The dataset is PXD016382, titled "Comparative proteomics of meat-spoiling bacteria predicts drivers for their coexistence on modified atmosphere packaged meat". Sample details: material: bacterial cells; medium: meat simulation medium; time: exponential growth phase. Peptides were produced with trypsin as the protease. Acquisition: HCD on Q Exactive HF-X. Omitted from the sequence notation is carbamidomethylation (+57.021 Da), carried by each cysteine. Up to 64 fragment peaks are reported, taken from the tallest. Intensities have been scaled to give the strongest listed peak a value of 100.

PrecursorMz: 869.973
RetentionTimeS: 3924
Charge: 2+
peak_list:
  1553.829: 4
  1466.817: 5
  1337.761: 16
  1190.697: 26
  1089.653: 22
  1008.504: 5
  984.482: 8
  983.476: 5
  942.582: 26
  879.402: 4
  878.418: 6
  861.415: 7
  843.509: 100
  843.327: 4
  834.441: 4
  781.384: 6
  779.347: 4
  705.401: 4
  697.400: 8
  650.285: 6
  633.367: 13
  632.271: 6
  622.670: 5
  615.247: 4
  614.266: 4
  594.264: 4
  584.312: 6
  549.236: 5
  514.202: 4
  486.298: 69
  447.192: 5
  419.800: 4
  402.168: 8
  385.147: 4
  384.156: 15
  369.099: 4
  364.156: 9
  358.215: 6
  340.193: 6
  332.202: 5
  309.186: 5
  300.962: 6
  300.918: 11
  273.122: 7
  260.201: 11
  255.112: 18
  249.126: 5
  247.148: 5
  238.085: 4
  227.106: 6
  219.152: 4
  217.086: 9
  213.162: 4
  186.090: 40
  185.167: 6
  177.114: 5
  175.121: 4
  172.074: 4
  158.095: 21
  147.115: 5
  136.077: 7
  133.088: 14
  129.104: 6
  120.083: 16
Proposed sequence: NASEFTFVPLFPEIK, 90%
Modifications: none; Monoisotopic mass: 1737.8978 Da; Bond coverage: 11 of 14; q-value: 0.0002; Protein match: LysR family transcriptional regulator (RAK27_17315, A0AAW9JV67); Protein's organism: Carnobacterium maltaromaticum; Neutral mass: 1737.931 Da; Residues whose order the peaks leave open: N1-A2, P9-L10, P12-E13
Peak labels: {"120.083": "imm(F)", "129.104": "y1-H2O", "147.115": "y1", "158.095": "a2", "186.090": "b2", "217.086": "internal-SE", "219.152": "internal-FV-CO", "227.106": "internal-PE", "247.148": "internal-FV", "249.126": "internal-FT", "255.112": "b3-H2O", "260.201": "y2", "273.122": "b3", "340.193": "internal-PEI", "358.215": "internal-PLF", "364.156": "internal-SEF", "384.156": "b4-H2O", "385.147": "b4-NH3", "402.168": "b4", "486.298": "y4", "549.236": "b5", "584.312": "internal-PLFPE", "632.271": "b6-H2O", "633.367": "y5", "650.285": "b6", "697.400": "internal-PLFPEI", "779.347": "b7-H2O", "843.509": "y7", "878.418": "b8-H2O", "879.402": "b8-NH3", "942.582": "y8", "1089.653": "y9", "1190.697": "y10", "1337.761": "y11", "1466.817": "y12", "1553.829": "y13"}